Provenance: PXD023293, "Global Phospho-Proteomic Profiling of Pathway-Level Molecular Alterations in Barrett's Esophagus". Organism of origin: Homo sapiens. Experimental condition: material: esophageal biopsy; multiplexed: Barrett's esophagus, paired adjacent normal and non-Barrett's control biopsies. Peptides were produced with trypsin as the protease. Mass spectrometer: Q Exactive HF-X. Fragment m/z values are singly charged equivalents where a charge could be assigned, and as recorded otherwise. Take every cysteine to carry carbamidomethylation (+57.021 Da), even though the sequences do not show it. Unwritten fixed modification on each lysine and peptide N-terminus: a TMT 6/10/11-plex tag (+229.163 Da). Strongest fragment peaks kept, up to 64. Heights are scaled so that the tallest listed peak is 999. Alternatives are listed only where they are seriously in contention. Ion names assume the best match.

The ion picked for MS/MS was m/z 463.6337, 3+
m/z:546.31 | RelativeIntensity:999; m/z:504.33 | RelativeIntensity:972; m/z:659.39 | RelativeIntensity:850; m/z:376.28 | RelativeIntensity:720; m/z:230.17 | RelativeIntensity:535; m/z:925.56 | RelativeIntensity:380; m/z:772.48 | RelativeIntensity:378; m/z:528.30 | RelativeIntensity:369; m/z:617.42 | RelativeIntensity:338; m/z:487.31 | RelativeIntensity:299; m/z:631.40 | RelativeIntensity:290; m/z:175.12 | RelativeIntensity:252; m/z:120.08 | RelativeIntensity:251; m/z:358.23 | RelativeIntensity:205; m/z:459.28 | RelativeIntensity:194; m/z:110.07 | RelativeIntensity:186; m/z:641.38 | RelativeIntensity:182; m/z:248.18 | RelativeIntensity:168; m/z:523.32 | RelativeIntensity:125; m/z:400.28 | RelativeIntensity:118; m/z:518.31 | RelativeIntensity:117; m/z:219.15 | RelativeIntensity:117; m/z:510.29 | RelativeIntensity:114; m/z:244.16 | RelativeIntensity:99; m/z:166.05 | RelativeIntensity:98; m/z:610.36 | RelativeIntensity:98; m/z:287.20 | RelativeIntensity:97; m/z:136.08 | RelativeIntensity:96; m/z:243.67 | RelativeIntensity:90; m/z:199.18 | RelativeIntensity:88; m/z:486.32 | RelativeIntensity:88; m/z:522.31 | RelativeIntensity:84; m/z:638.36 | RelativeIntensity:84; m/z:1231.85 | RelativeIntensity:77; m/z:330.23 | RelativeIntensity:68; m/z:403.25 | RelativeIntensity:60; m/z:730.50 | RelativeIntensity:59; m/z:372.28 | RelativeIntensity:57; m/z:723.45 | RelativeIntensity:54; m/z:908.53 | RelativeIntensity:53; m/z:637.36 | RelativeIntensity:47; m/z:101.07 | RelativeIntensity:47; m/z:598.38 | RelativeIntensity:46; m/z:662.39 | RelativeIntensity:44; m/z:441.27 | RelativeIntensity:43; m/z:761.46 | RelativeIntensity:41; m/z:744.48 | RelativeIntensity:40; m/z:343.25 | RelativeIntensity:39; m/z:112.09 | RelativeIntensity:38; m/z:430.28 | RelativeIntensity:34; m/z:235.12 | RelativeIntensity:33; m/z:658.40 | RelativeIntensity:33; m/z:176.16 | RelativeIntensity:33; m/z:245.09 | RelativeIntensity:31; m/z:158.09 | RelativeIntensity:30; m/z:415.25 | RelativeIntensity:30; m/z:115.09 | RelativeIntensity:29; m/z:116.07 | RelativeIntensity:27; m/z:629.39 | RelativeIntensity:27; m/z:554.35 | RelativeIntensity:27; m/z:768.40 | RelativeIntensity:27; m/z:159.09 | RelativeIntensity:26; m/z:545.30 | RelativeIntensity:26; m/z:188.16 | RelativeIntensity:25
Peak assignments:
y1	376.28
y2	504.33
y3	617.42
y4	730.50
b1	358.23
b2	459.28
b3	546.31
b4	659.39
b5	772.48
y2-H2O	486.32
y2-NH3	487.31
y2-NH3++	244.16
b2-H2O	441.27
b3-H2O	528.30
b4-H2O	641.38
a1	330.23
a3	518.31
a4	631.40
a5	744.48
immonium Q	101.07
whole tag	230.17
Peptide: QTSILIQK 0.99
Modified residues: only the fixed ones
Formula: C57[13C]8H115N13[15N]2O17
Calculated mass: 1387.8804 Da
Precursor error: -0.8 ppm
Explained intensity: 67%
Bond coverage: 7 of 7
Organism: Homo sapiens
Observed mass: 1387.879 Da